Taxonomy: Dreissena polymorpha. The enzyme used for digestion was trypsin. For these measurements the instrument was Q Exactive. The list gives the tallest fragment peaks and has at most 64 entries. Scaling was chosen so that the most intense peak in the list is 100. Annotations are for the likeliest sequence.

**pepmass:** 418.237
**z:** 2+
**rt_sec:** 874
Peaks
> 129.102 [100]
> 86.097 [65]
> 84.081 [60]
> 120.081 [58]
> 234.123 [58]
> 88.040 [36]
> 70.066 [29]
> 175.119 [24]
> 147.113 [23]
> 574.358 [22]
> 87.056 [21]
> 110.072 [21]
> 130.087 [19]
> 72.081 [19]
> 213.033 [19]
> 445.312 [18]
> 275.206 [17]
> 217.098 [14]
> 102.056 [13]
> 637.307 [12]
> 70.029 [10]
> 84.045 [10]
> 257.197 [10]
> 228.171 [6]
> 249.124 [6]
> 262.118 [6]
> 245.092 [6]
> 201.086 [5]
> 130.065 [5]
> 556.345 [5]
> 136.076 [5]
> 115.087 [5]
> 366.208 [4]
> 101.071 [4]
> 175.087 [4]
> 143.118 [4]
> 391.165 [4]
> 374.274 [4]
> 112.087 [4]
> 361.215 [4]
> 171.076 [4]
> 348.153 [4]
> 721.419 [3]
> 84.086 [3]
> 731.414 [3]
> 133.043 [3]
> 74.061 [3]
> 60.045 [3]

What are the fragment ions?
147.11 [y1 +K], 275.21 [y2 +K], 374.27 [y3 +V], 445.31 [y4 +A], 574.36 [y5 +E], 721.42 [y6 +F], 361.22 [y6^2], 262.12 [b2 +NF], 129.10 [y1-H2O], 130.09 [y1-NH3], 257.20 [y2-H2O], 556.35 [y5-H2O], 245.09 [b2-NH3], 87.06 [a1], 234.12 [a2], 348.15 [FEA internal], 72.08 [immonium V], 84.05 [immonium E-H2O], 84.08 [immonium K-NH3], 102.06 [immonium E], 120.08 [immonium F]

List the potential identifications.
* NFEAVKK	0.99

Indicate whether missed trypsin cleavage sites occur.
The sequence shows 1: after K6.